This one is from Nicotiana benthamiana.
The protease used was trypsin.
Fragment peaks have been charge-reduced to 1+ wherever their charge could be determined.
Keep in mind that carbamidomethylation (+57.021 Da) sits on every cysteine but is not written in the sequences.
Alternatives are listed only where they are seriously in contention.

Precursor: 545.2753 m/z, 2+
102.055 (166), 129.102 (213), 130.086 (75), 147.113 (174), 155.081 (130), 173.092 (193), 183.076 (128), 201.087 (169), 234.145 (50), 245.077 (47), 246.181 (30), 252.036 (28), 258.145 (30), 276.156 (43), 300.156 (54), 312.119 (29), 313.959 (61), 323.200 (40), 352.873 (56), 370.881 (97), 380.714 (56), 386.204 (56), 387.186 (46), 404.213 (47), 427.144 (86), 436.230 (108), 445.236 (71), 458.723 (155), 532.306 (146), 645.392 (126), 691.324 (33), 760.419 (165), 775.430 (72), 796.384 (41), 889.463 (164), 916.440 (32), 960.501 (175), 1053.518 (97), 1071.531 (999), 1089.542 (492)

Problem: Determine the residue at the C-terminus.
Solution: Lysine [K].

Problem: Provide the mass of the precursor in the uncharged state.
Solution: Taking the proton mass 1.00728 off the m/z and then multiplying by 2 gives 1088.536 Da.

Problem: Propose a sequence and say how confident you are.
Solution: EAEDLKQEK (secure)

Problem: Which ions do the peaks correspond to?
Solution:
a1: 102.055
y1-H2O: 129.102
y1-NH3: 130.086
y1: 147.113
a2: 173.092
b2-H2O: 183.076
b2: 201.087
internal-ED: 245.077
y2-H2O: 258.145
y2: 276.156
b3-H2O: 312.119
y5++: 323.200
y6++: 380.714
y3-H2O: 386.204
y3-NH3: 387.186
y3: 404.213
b4-H2O: 427.144
y7-H2O++: 436.230
y7++: 445.236
y4: 532.306
y5: 645.392
y6: 760.419
b7-H2O: 796.384
y7: 889.463
y8: 960.501
prec: 1089.542